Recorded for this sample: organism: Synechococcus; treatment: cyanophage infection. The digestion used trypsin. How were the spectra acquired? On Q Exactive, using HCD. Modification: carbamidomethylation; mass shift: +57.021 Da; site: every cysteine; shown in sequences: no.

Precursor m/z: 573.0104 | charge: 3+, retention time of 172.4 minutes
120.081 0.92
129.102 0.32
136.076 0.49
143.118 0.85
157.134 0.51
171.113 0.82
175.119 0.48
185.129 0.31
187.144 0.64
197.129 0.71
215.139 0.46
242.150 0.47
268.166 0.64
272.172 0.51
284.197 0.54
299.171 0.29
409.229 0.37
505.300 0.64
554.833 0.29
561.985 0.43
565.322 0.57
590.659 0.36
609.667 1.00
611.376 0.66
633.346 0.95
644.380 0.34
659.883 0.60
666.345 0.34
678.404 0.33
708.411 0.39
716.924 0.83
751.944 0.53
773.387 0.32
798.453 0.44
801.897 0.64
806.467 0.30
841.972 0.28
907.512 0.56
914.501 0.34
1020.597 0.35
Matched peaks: {"175.119": "y1 +R", "272.172": "y2 +P", "409.229": "y3 +H", "565.322": "y5 +GV", "678.404": "y6 +L", "806.467": "y7 +Q", "907.512": "y8 +T", "1020.597": "y9 +L", "659.883": "y12 2+ +GLQ", "751.944": "y14 2+ +AI", "215.139": "b2 +LT", "197.129": "b2-H2O", "268.166": "b3-H2O", "187.144": "a2", "242.150": "internal-AIG", "284.197": "internal-IGL", "299.171": "internal-GLQ"}
Proposed peptides: {"LTAIGLQLTQLGVHPR": "99%"}
Modified residues: none
Chemical formula: C77H133N23O21
Monoisotopic mass: 1716.0046 Da
Precursor error: +2.8 ppm
Backbone bonds with an ion: 10 of 15
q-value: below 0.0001
Observed mass: 1716.009 Da